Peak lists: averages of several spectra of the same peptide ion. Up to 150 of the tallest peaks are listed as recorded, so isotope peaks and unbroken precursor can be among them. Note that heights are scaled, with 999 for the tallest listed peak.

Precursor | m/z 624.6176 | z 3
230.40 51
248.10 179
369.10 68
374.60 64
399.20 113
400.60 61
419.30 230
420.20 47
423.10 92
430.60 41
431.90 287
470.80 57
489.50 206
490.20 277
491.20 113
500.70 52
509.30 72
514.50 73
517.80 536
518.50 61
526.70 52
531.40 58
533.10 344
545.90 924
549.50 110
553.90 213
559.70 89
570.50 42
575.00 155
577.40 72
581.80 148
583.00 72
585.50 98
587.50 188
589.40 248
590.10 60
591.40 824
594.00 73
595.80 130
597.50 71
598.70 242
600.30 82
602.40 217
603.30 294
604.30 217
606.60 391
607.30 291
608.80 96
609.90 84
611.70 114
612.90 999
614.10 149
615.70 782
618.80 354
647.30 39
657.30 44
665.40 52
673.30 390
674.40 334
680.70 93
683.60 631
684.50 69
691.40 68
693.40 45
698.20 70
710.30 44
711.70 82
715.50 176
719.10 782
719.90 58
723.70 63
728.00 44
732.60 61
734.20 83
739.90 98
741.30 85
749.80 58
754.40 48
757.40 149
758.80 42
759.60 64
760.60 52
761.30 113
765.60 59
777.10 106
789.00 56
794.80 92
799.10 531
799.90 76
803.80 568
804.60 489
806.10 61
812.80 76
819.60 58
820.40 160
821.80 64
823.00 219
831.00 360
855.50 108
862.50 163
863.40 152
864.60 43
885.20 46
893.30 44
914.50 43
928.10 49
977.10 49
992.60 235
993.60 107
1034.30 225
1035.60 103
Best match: QFC(+57.02)ALAFGDFSNHETK
Confidence in the match: very strong, 99%
Molecular formula: C83H118N22O26S
Theoretical neutral mass: 1870.8308 Da
Share of listed intensity explained: 37%
Source protein: Uncharacterized WD repeat-containing protein C63.06 (SPCC63.06, Q9Y7T2)
Position in protein: 264-279
Residues whose order the peaks leave open: Q1-F2, L5-A6, S11-E14, T15-K16
Peak assignments: 248.10: y2 or a2 | 431.90: y7²⁺ | 489.50: y8²⁺ | 490.20: b4-NH3 | 491.20: b4-NH3 isotope | 517.80: y9²⁺ | 533.10: y14³⁺ | 591.40: y10²⁺ | 603.30: b5-NH3 | 618.80: p-H2O³⁺ | 673.30: b6-H2O | 683.60: y12²⁺ | 691.40: b6 | 715.50: y6 | 719.10: y13²⁺ | 799.10: y14²⁺ | 803.80: b14-H2O²⁺ | 812.80: b14²⁺ | 820.40: b7-H2O | 862.50: y7 | 1034.30: y9

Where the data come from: The sample under study is from Schizosaccharomyces pombe. The spectra were recorded with CID fragmentation. The fragment scans are low resolution (about ±0.5 m/z).